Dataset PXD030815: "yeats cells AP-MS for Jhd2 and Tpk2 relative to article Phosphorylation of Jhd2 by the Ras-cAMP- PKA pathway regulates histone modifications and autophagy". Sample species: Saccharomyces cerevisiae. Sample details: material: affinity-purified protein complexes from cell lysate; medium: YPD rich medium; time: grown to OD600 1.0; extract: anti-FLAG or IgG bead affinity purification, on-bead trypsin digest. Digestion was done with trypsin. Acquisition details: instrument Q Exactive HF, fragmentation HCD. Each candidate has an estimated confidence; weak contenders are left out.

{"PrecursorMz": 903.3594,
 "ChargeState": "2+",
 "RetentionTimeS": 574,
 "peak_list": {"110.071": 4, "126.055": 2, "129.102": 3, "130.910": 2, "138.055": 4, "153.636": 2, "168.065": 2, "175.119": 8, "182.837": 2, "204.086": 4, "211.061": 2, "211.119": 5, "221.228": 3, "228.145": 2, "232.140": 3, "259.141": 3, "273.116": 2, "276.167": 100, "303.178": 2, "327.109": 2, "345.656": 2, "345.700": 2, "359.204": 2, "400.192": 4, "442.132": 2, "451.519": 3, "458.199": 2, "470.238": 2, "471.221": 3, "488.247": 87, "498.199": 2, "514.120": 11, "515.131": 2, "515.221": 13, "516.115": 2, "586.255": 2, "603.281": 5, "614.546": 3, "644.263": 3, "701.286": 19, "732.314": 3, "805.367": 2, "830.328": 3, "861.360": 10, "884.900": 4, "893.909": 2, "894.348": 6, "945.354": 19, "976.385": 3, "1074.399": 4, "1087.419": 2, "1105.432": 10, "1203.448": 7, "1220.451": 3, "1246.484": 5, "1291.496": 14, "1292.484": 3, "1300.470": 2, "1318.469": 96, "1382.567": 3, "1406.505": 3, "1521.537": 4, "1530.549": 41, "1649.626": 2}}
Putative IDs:
  ARD(cam)DADEDEEDPDTR, 65%
  (cam)-ARDDADEDEEDPDTR, 10%
Neutral mass: 1804.704 Da
Annotation, assuming the first:
* 175.12 = y1+ +R
* 276.17 = y2+ +T
* 488.25 = y4+ +PD
* 732.31 = y6+ +ED
* 861.36 = y7+ +E
* 976.39 = y8+ +D
* 1105.43 = y9+ +E
* 1220.45 = y10+ +D
* 1291.50 = y11+ +A
* 228.15 = b2+ +AR
* 400.19 = b3+ +D(cam)
* 515.22 = b4+ +D
* 586.26 = b5+ +A
* 701.29 = b6+ +D
* 830.33 = b7+ +E
* 945.35 = b8+ +D
* 1074.40 = b9+ +E
* 1203.45 = b10+ +E
* 1318.47 = b11+ +D
* 1530.55 = b13+ +PD
* 259.14 = y2-NH3+
* 470.24 = y4-H2O+
* 471.22 = y4-NH3+
* 1087.42 = y9-H2O+
* 211.12 = b2-NH3+
* 498.20 = b4-NH3+
* 894.35 = p-H2O++